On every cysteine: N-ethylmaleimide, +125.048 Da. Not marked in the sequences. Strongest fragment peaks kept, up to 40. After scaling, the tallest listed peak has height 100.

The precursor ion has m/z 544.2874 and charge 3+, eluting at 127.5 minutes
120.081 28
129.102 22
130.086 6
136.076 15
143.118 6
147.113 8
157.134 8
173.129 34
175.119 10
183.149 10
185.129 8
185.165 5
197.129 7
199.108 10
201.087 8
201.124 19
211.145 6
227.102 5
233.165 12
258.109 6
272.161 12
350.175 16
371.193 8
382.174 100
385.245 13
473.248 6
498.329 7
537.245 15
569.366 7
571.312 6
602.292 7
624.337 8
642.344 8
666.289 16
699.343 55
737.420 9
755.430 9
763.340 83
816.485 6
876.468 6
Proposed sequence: TVAIIAEGIPENM(+15.99)TR (prob. 99%)
Modified residues: oxidation on M13 | Intensity explained: 77% | Bond coverage: 10 of 14 | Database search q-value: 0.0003 | Precursor neutral mass: 1629.840 Da
Labelled peaks:
120.081 28 ?
129.102 22 ?
130.086 6 ?
136.076 15 ?
143.118 6 ?
147.113 8 ?
157.134 8 int. AI-CO
173.129 34 a2
175.119 10 y1
183.149 10 int. IP-CO
185.129 8 int. AI
185.165 5 ?
197.129 7 ?
199.108 10 int. PE-CO
201.087 8 int. AE
201.124 19 b2
211.145 6 int. IP
227.102 5 int. PE
233.165 12 ?
258.109 6 int. AEG
272.161 12 b3
350.175 16 y6-CH4SO++
371.193 8 int. IAEG
382.174 100 y6++
385.245 13 b4
473.248 6 y4-CH4SO
498.329 7 b5
537.245 15 y4
569.366 7 b6
571.312 6 ?
602.292 7 y5-CH4SO
624.337 8 ?
642.344 8 ?
666.289 16 y5
699.343 55 y6-CH4SO
737.420 9 b8-H2O
755.430 9 b8
763.340 83 y6
816.485 6 ?
876.468 6 ?

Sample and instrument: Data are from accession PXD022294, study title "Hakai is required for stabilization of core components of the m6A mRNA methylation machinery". The analysed material came from Drosophila melanogaster. Recorded for this sample: strain: S2R+; material: cells; genotype: control knockdown (lacZ dsRNA). The peptides result from digestion with trypsin. Setup: Q Exactive Plus, HCD.